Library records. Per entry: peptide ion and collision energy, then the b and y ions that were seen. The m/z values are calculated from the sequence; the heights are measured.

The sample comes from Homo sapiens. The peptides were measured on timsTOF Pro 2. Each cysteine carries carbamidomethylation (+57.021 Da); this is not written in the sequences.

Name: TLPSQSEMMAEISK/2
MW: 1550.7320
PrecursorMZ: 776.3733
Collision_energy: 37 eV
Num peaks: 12
215.139 65 b2
347.229 62 y3
476.271 52 y4
527.282 44 b5
547.309 79 y5
678.349 62 y6
809.390 40 y7
1005.438 100 b9
1025.464 52 y9
1153.523 19 y10
1240.555 58 y11
1337.608 50 y12

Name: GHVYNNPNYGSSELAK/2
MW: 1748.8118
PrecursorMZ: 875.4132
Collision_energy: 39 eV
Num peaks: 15
294.156 79 b3
457.219 100 b4
547.309 96 y5
634.341 70 y6
685.305 97 b6
691.362 69 y7
854.425 65 y8
896.401 54 b8
1059.464 37 b9
1065.521 24 y10
1116.486 16 b10
1179.564 56 y11
1203.518 50 b11
1293.607 53 y12
1456.670 19 y13

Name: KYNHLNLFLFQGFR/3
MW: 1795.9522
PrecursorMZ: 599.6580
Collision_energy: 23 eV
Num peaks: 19
379.209 57 y3
385.701 88 b6^2+
442.243 76 b7^2+
457.748 68 y7^2+
507.267 60 y4
514.290 73 y8^2+
515.777 98 b8^2+
571.311 56 y9^2+
572.319 100 b9^2+
645.853 63 b10^2+
654.336 98 y5
656.352 57 b5
709.883 47 b11^2+
767.420 39 y6
770.394 44 b6
883.478 56 b7
914.488 49 y7
1027.572 53 y8
1030.547 32 b8

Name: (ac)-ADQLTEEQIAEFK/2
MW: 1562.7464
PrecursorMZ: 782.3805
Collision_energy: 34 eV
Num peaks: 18
229.082 8 b2
294.181 58 y2
357.140 71 b3
423.224 61 y3
470.225 54 b4
494.261 100 y4
571.272 37 b5
607.345 34 y5
700.315 44 b6
735.404 50 y6
829.357 8 b7
864.446 66 y7
957.416 30 b8
993.489 93 y8
1070.500 14 b9
1094.536 81 y9
1141.537 54 b10
1207.620 40 y10

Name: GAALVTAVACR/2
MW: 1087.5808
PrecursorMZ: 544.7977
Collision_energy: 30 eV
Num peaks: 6
200.103 89 b3
406.187 97 y3
505.255 48 y4
576.292 100 y5
677.340 55 y6
776.408 98 y7

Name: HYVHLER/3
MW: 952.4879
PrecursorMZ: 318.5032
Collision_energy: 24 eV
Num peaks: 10
269.132 51 b4^2+
277.656 39 y4^2+
301.130 46 b2
304.162 26 y2
400.198 46 b3
408.722 51 y6^2+
417.246 100 y3
537.257 8 b4
554.305 78 y4
653.373 40 y5

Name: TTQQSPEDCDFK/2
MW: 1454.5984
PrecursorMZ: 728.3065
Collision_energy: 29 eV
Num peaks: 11
409.208 73 y3
459.220 79 b4
546.252 63 b5
569.239 62 y4
684.266 26 y5
772.347 59 b7
813.308 58 y6
910.361 100 y7
997.393 52 y8
1125.452 68 y9
1253.510 49 y10